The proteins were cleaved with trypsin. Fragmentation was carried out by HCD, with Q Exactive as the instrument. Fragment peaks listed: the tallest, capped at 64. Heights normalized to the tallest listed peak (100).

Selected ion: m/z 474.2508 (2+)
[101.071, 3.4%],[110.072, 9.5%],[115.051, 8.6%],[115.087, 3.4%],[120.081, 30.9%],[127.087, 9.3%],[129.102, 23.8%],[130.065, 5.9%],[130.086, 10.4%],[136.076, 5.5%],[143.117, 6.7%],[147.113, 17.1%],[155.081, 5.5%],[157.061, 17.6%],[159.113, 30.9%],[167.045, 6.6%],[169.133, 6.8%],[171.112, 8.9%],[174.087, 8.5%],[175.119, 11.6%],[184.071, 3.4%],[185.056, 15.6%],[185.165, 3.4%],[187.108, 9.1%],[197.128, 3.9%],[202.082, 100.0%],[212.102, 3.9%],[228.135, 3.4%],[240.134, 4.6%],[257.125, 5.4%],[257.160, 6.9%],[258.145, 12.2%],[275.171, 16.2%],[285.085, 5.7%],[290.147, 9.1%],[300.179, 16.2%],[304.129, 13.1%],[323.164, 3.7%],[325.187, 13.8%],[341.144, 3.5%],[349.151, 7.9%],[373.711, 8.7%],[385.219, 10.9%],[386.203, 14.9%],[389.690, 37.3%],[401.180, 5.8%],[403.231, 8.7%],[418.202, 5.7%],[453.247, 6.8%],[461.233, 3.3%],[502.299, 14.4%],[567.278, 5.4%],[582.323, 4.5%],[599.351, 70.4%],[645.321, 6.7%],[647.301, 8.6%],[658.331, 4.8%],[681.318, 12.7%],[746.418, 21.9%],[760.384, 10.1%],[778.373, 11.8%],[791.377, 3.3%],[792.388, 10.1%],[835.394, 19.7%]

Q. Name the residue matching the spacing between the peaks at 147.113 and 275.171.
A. The interval measures 128.058 and matches glutamine (Q), residue mass 128.059.

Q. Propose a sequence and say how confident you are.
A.
1) SNFPVQQK, 99%

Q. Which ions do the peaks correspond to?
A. 101.071 (Q immonium), 120.081 (F immonium), 129.102 (y1-18), 130.086 (y1-17), 147.113 (y1), 169.133 (PV-28 internal), 174.087 (a2), 184.071 (b2-18), 185.056 (b2-17), 197.128 (PV internal), 202.082 (b2), 228.135 (VQ internal), 257.125 (QQ internal), 257.160 (y2-18), 258.145 (y2-17), 275.171 (y2), 300.179 (y5^2), 325.187 (PVQ internal), 349.151 (b3), 373.711 (y6^2), 385.219 (y3-18), 386.203 (y3-17), 403.231 (y3), 453.247 (PVQQ internal), 502.299 (y4), 582.323 (y5-17), 599.351 (y5), 746.418 (y6)

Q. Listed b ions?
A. b2 and b3.